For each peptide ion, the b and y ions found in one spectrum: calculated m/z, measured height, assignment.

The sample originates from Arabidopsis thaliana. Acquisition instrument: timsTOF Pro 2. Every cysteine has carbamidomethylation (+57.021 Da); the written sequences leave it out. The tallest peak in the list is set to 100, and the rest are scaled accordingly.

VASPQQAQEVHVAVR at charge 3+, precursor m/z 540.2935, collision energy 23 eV
504.783  75 <y9++>
581.352  40 <y5>
632.841  83 <y11++>
680.420  33 <y6>
681.368  24 <y12++>
682.352  100 <b7>
724.884  65 <y13++>
809.463  15 <y7>

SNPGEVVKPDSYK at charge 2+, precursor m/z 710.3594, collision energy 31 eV
584.267  48 <b6>
609.288  64 <y5>
737.383  100 <y6>
935.520  39 <y8>
1121.584  78 <y10>
1218.636  41 <y11>

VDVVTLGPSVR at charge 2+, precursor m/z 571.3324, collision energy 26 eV
314.171  68 <b3>
413.239  40 <b4>
458.272  42 <y4>
514.287  58 <b5>
515.294  59 <y5>
627.371  17 <b6>
628.378  35 <y6>
729.425  100 <y7>
828.494  31 <y8>
927.562  37 <y9>
1042.589  22 <y10>

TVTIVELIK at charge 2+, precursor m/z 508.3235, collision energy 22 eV
302.171  73 <b3>
502.324  25 <y4>
601.392  53 <y5>
714.476  69 <y6>
815.524  100 <y7>

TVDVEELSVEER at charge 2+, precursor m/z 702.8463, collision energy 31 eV
316.150  95 <b3>
415.219  53 <b4>
433.204  100 <y3>
532.273  82 <y4>
544.261  60 <b5>
619.305  71 <y5>
673.304  42 <b6>
732.389  36 <y6>
861.431  66 <y7>
990.474  77 <y8>
1089.542  70 <y9>
1204.569  43 <y10>

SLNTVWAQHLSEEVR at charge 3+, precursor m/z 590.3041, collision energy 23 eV
416.214  64 <b4>
619.305  56 <y5>
627.815  71 <y10++>
701.362  28 <b6>
727.873  92 <y12++>
732.389  43 <y6>
784.894  100 <y13++>
1068.543  38 <y9>

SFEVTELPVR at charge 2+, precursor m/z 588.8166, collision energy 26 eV
235.108  56 <b2>
364.150  50 <b3>
484.324  35 <y4>
613.367  69 <y5>
693.309  57 <b6>
714.414  100 <y6>
806.393  46 <b7>
813.483  48 <y7>
942.525  50 <y8>

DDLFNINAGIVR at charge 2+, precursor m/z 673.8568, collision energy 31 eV
231.061  29 <b2>
344.145  61 <b3>
387.271  34 <y3>
444.293  55 <y4>
491.214  53 <b4>
515.330  47 <y5>
605.257  31 <b5>
629.373  36 <y6>
718.341  46 <b6>
742.457  100 <y7>
856.500  39 <y8>
903.421  44 <b8>
1003.568  28 <y9>

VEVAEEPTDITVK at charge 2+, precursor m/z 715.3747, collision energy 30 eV
347.229  85 <y3>
399.224  78 <b4>
528.266  99 <b5>
657.309  62 <b6>
773.440  100 <y7>
902.483  82 <y8>
1102.563  74 <y10>
1201.631  65 <y11>